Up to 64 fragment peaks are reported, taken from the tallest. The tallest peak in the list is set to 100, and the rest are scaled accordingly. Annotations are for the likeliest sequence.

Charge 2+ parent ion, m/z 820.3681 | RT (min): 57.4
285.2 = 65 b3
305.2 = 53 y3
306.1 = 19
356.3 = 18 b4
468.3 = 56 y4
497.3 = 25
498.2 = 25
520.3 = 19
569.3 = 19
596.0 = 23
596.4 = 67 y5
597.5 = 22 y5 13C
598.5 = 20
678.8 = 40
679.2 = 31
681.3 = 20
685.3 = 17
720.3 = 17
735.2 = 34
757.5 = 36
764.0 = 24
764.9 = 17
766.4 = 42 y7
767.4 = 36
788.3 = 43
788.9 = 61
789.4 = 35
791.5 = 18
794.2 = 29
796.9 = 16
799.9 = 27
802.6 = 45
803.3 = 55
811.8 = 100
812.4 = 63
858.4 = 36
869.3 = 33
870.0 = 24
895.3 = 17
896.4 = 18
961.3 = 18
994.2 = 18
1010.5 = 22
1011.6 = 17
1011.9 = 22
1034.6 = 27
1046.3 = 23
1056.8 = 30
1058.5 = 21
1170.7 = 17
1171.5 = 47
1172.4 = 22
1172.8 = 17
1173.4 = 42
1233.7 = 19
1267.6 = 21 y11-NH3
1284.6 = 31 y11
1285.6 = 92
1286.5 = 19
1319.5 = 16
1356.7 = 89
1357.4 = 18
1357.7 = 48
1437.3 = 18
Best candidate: NGLANDC[Carbamidomethyl]EGLQYTGK
How sure: almost certain, 99%
Modified residues: carbamidomethylation on C7; Elemental formula: C67H106N20O26S; Precursor error: -5.6 ppm; Share of listed intensity explained: 18%; Bonds covered: 6 of 14; Species: Prymnesium parvum

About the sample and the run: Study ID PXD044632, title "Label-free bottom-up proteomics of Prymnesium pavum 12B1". Material from Prymnesium parvum was analysed. Conditions of this sample: strain: 12B1; material: lyophilized cell pellet; extract: tryptic peptides (urea/SDS lysate). The digest was prepared with trypsin. The mass spectrometer used was Orbitrap Fusion, with CID as the fragmentation method. The fragment scans are low resolution (about ±0.5 m/z).